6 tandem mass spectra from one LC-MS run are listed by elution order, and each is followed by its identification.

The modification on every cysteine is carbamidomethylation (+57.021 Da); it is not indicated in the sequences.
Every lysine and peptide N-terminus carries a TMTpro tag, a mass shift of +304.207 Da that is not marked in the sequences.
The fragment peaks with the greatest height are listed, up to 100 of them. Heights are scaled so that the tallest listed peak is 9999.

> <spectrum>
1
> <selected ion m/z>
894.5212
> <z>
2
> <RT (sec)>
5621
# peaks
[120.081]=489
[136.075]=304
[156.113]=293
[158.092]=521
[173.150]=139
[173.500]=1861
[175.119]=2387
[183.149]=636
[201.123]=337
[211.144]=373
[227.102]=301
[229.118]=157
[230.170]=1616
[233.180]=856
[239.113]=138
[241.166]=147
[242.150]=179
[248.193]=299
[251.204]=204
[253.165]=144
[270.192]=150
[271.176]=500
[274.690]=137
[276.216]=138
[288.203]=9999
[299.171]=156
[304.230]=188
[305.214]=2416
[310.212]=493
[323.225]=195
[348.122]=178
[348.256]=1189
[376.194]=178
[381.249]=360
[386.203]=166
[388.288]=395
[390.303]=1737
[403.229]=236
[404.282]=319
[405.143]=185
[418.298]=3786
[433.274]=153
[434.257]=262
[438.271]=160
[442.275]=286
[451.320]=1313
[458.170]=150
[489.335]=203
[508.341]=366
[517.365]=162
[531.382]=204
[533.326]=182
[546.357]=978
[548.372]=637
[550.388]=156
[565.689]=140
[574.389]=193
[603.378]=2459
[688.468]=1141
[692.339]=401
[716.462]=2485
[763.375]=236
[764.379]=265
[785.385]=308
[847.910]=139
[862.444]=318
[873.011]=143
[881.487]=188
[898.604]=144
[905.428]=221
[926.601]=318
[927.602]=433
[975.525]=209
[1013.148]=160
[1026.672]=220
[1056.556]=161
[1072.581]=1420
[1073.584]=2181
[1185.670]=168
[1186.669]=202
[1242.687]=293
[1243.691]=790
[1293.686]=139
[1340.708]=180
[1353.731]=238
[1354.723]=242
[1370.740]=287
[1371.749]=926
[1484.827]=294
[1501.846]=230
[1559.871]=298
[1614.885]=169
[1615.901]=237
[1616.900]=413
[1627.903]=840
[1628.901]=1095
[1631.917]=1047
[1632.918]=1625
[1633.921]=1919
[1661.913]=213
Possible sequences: {"LQGLPIVAGTMDIR": "99%"}
Source protein: RNA-binding protein 12 (Rbm12, A0A9K3Y8G9)
Marked peaks: 158.092: y(1)-NH3, 175.119: y(1), 183.149: LP-CO internal, 201.123: DI-CO internal, 211.144: LP internal, 229.118: DI internal, 270.192: y(2)-H2O, 271.176: y(2)-NH3, 288.203: y(2), 299.171: QGL internal, 305.214: whole tag, 310.212: PIV internal, 348.122: TMD internal, 381.249: GLPI internal, 386.203: y(3)-NH3, 390.303: a(1), 403.229: y(3), 405.143: GTMD internal, 418.298: b(1), 438.271: PIVAG internal, 546.357: b(2), 603.378: b(3), 688.468: a(4), 692.339: y(6), 716.462: b(4), 763.375: y(7), 862.444: y(8), 898.604: a(6), 926.601: b(6), 975.525: y(9), 1072.581: y(10), 1185.670: y(11), 1186.669: y(11) 13C, 1242.687: y(12), 1353.731: y(13)-NH3, 1354.723: y(13)-NH3 13C, 1370.740: y(13)

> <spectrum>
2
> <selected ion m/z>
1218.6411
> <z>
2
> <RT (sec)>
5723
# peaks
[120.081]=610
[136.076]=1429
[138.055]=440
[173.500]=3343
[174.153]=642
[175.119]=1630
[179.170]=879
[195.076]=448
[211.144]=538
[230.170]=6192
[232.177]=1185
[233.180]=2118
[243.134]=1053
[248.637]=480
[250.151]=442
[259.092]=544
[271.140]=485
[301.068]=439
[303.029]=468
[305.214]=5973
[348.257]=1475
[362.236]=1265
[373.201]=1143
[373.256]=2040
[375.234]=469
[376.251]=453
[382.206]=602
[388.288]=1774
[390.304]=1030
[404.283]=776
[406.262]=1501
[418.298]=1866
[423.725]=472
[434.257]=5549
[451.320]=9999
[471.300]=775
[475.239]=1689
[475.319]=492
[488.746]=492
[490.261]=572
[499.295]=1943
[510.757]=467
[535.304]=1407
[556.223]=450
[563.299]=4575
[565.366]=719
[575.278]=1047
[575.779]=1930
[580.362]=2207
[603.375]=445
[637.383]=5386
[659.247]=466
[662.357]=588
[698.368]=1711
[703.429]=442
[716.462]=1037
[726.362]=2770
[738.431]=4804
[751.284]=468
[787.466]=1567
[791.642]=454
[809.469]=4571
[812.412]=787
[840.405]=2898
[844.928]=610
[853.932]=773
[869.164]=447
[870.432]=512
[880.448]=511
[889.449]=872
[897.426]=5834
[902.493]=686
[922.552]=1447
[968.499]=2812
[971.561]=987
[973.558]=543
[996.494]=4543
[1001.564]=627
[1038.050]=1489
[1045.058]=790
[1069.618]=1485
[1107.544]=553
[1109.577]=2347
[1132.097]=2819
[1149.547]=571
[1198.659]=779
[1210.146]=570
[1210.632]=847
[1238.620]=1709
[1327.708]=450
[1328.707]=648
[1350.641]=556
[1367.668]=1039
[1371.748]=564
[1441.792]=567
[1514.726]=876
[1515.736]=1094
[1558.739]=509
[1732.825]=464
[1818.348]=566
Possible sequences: {"EEYNGVIEEFLATGEK": "99%"}
Source protein: Aminopeptidase B (Rnpep, O09175)
Marked peaks: 120.081: F immonium, 136.076: Y immonium, 243.134: IE internal, 259.092: EE internal, 271.140: NGV internal, 305.214: whole tag, 406.262: a(1), 434.257: b(1), 451.320: y(1), 535.304: a(2), 563.299: b(2), 580.362: y(2), 637.383: y(3), 698.368: a(3), 726.362: b(3), 738.431: y(4), 809.469: y(5), 812.412: a(4), 840.405: b(4), 897.426: b(5), 922.552: y(6), 968.499: a(6), 996.494: b(6), 1069.618: y(7), 1109.577: b(7), 1198.659: y(8), 1210.632: a(8), 1238.620: b(8), 1327.708: y(9), 1328.707: y(9) 13C, 1350.641: b(9)-NH3, 1367.668: b(9), 1514.726: b(10), 1515.736: b(10) 13C

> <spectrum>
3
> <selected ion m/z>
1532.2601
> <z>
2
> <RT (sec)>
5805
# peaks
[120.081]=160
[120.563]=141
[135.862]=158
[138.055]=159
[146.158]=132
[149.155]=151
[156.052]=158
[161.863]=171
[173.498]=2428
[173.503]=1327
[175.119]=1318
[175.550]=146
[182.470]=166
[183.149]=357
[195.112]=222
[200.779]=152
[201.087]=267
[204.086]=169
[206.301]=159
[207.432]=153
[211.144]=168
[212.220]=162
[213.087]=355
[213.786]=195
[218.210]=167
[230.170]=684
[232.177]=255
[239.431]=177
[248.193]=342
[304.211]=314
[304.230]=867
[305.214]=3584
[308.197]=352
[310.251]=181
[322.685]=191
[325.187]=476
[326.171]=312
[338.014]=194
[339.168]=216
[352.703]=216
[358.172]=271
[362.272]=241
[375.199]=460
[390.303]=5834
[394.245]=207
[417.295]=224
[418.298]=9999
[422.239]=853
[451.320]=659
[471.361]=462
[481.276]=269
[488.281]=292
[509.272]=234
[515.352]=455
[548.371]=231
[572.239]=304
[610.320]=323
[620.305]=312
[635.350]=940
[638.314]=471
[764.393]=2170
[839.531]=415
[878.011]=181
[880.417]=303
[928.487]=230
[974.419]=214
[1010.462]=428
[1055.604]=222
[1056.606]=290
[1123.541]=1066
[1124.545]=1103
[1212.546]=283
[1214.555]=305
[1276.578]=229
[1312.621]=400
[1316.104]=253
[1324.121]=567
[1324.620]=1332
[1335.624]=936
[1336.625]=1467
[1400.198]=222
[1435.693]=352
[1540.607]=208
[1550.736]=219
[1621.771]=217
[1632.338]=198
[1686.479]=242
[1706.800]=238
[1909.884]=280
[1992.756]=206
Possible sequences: {"LPPLNSETGGSSANVPDLMDEFIAER": "99%"}
Marked peaks: 120.081: F immonium, 175.119: y(1), 183.149: PL-CO internal, 195.112: PP internal, 201.087: AE internal, 211.144: PL internal, 213.087: PD internal, 305.214: whole tag, 308.197: PPL internal, 325.187: PLN internal, 326.171: PDL internal, 358.172: y(3)-NH3, 375.199: y(3), 390.303: a(1), 418.298: b(1), 422.239: PPLN internal, 488.281: y(4), 509.272: PPLNS internal, 515.352: b(2), 572.239: PDLMD internal, 635.350: y(5), 638.314: PPLNSE internal, 764.393: y(6), 839.531: b(5), 1010.462: y(8), 1055.604: b(7), 1056.606: b(7) 13C, 1123.541: y(9), 1124.545: y(9) 13C, 1335.624: y(11), 1336.625: y(11) 13C, 1706.800: y(15)

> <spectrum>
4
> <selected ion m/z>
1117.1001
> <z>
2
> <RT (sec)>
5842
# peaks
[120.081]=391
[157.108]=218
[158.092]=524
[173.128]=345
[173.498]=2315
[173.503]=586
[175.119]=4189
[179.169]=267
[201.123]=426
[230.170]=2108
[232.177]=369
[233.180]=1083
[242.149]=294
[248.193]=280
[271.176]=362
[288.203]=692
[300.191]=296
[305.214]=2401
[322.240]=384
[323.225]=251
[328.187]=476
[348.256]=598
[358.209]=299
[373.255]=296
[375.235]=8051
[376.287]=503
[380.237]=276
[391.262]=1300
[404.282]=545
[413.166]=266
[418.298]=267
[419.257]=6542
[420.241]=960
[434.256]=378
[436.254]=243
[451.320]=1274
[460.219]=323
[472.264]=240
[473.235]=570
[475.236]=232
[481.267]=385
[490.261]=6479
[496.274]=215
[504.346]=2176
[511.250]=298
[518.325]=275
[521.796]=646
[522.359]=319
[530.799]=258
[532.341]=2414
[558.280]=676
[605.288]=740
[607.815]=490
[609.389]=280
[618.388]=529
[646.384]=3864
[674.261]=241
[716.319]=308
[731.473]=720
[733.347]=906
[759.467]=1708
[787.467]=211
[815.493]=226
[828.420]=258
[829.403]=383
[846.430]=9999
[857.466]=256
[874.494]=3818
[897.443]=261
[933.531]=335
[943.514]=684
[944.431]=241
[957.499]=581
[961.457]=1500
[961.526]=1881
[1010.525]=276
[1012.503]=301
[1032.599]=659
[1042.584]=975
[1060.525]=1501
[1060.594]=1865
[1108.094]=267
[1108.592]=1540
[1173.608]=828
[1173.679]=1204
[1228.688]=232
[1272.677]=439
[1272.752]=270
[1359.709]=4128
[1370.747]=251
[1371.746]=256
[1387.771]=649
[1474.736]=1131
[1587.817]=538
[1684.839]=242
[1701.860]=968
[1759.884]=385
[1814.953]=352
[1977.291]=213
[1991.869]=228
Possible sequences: {"NINLDSVIVDLQDDSLR": "99%"}
Source protein: Cytochrome b5 reductase 4 (Cyb5r4, Q68EJ0)
Marked peaks: 157.108: y(1)-H2O, 158.092: y(1)-NH3, 173.128: SL-CO internal, 175.119: y(1), 201.123: SL internal, 242.149: LQ internal, 271.176: y(2)-NH3, 288.203: y(2), 300.191: SVI internal, 305.214: whole tag, 328.187: IVD internal, 358.209: y(3)-NH3, 375.235: y(3), 391.262: a(1), 419.257: b(1), 473.235: y(4)-NH3, 490.261: y(4), 504.346: a(2), 532.341: b(2), 605.288: y(5), 618.388: a(3), 646.384: b(3), 716.319: y(6)-NH3, 731.473: a(4), 733.347: y(6), 759.467: b(4), 828.420: y(7)-H2O, 829.403: y(7)-NH3, 846.430: y(7), 857.466: b(5)-NH3, 874.494: b(5), 933.531: a(6), 943.514: b(6)-H2O, 944.431: y(8)-NH3, 961.457: y(8), 961.526: b(6), 1032.599: a(7), 1042.584: b(7)-H2O, 1060.525: y(9), 1060.594: b(7), 1108.094: prec-H2O^2, 1108.592: prec-NH3^2, 1173.608: y(10), 1173.679: b(8), 1272.677: y(11), 1272.752: b(9), 1359.709: y(12), 1370.747: b(10)-NH3, 1371.746: b(10)-NH3 13C, 1387.771: b(10), 1474.736: y(13), 1587.817: y(14), 1684.839: y(15)-NH3, 1701.860: y(15), 1814.953: y(16)

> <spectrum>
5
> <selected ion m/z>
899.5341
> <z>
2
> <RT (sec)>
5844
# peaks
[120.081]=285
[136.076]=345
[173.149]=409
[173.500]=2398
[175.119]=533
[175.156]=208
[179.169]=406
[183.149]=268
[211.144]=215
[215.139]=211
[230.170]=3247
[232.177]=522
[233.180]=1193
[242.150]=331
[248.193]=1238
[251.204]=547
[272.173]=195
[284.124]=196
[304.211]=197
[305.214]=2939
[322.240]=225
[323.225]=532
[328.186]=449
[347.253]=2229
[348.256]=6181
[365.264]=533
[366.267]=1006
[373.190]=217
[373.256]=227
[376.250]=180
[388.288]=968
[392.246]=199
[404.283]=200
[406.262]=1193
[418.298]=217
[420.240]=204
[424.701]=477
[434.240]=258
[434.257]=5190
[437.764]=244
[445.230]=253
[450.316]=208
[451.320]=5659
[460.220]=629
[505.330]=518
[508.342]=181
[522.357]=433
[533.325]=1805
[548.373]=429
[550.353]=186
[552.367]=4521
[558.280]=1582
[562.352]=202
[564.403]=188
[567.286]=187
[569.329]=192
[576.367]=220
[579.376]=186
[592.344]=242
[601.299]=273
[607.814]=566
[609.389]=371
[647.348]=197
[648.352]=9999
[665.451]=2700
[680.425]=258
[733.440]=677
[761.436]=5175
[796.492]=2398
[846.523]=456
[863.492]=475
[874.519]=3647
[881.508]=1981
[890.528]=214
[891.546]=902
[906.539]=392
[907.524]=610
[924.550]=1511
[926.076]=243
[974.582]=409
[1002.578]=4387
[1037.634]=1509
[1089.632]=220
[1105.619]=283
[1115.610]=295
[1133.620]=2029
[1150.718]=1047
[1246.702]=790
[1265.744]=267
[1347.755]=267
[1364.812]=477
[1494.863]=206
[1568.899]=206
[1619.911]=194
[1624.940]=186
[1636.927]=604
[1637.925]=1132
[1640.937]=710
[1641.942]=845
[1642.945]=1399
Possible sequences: {"EVDILQMLTK": "99%"}
Source protein: 5'-(N(7)-methylguanosine 5'-triphospho)-[mRNA] hydrolase (Dcp1b, D3ZZJ7)
Marked peaks: 215.139: LT internal, 242.150: LQ internal, 305.214: whole tag, 328.186: VDI internal, 373.190: LQM internal, 406.262: a(1), 434.257: b(1), 451.320: y(1), 505.330: a(2), 533.325: b(2), 552.367: y(2), 648.352: b(3), 665.451: y(3), 733.440: a(4), 761.436: b(4), 796.492: y(4), 846.523: a(5), 874.519: b(5), 890.528: prec-H2O^2, 906.539: y(5)-H2O, 907.524: y(5)-NH3, 924.550: y(5), 974.582: a(6), 1002.578: b(6), 1037.634: y(6), 1105.619: a(7), 1115.610: b(7)-H2O, 1133.620: b(7), 1150.718: y(7), 1246.702: b(8), 1265.744: y(8), 1347.755: b(9), 1364.812: y(9)

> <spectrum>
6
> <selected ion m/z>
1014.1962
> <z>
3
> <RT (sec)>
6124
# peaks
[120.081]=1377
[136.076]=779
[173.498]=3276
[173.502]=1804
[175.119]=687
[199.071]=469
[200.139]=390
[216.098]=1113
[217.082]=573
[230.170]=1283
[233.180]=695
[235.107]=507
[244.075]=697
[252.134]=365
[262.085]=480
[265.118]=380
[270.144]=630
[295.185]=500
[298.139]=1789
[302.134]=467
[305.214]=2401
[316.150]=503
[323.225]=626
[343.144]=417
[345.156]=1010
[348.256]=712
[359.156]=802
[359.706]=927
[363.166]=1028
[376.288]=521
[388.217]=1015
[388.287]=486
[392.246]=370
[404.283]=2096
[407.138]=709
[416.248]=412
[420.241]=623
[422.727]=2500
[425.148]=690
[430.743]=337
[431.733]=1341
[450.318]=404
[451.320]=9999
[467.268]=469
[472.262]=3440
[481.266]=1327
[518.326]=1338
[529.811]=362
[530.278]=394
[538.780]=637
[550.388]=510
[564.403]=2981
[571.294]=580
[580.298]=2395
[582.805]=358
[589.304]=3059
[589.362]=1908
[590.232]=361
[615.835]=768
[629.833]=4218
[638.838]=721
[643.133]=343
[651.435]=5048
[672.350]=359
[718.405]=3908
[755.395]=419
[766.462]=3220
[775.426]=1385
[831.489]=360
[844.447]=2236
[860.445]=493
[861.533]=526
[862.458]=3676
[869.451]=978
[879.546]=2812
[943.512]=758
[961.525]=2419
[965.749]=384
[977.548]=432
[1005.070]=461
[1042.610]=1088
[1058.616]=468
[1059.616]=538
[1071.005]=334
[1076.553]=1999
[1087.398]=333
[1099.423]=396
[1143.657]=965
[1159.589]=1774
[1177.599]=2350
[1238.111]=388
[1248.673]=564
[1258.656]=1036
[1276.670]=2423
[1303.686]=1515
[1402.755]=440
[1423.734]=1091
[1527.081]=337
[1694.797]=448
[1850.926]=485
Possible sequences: {"VNAEGSVDTVFSQVCTYLDSLK": "99%"}
Marked peaks: 120.081: F immonium, 136.076: Y immonium, 199.071: DT-H2O internal, 216.098: SQ internal, 217.082: DT internal, 235.107: FS internal, 244.075: CT-H2O internal, 262.085: CT internal, 265.118: TY internal, 298.139: VDT-H2O internal, 302.134: SVD internal, 305.214: whole tag, 316.150: VDT internal, 345.156: FSQ-H2O internal, 359.156: GSVD internal, 363.166: FSQ internal, 376.288: a(1), 404.283: b(1), 407.138: CTY-H2O internal, 425.148: CTY internal, 451.320: y(1), 518.326: b(2), 564.403: y(2), 589.362: b(3), 651.435: y(3), 718.405: b(4), 766.462: y(4), 775.426: b(5), 844.447: b(6)-H2O, 861.533: y(5)-H2O, 862.458: b(6), 879.546: y(5), 943.512: b(7)-H2O, 961.525: b(7), 1042.610: y(6), 1076.553: b(8), 1143.657: y(7), 1159.589: b(9)-H2O, 1177.599: b(9), 1248.673: a(10), 1258.656: b(10)-H2O, 1276.670: b(10), 1303.686: y(8), 1402.755: y(9), 1423.734: b(11)

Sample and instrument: The specimen is from Rattus norvegicus. The sample: material: whole brain. Enzyme: trypsin. For these measurements the instrument was Orbitrap Fusion and fragmentation was done by HCD.